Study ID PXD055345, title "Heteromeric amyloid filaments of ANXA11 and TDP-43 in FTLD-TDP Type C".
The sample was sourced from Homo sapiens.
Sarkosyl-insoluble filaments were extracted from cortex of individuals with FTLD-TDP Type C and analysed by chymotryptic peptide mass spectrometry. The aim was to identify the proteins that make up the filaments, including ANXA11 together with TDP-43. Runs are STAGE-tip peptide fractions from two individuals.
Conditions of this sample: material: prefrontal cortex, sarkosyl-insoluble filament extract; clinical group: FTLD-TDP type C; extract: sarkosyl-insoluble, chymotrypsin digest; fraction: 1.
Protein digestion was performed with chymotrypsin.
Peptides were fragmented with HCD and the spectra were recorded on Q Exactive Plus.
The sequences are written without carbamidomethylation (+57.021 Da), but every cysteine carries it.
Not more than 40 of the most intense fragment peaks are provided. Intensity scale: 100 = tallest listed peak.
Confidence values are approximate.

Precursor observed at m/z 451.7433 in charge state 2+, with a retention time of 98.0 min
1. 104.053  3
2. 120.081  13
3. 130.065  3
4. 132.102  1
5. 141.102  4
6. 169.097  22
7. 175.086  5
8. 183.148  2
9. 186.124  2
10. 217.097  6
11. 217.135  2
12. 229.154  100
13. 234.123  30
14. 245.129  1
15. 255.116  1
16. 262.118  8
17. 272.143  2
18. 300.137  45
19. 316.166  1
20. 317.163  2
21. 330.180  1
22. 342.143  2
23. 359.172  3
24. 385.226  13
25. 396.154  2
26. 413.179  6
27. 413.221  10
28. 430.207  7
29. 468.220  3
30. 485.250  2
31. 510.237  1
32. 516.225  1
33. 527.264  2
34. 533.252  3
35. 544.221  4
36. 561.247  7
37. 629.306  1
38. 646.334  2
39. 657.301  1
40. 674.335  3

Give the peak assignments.
132.102 = y1 +L | 229.154 = y2 +P | 262.118 = b2 +NF | 359.172 = b3 +P | 430.207 = b4 +A | 561.247 = b5 +M | 674.335 = b6 +I | 342.143 = b3-NH3 | 413.179 = b4-NH3 | 544.221 = b5-NH3 | 657.301 = b6-NH3 | 234.123 = a2 | 533.252 = a5 | 646.334 = a6 | 141.102 = int. PA-CO | 169.097 = int. PA | 245.129 = int. FP | 300.137 = int. PAM | 316.166 = int. FPA | 413.221 = int. PAMI | 104.053 = imm(M) | 120.081 = imm(F)

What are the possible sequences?
NFPAMIPL
P(correct): 0.99

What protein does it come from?
Methylmalonate-semialdehyde/malonate-semialdehyde dehydrogenase [acylating], mitochondrial (ALDH6A1, Q02252), residues 186 to 193.

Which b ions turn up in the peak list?
b2, b3, b4, b5 and b6.

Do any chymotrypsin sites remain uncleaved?
Missed sites: 0.

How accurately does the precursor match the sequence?
Calculated m/z 451.7439 implies an error of -1.2 ppm.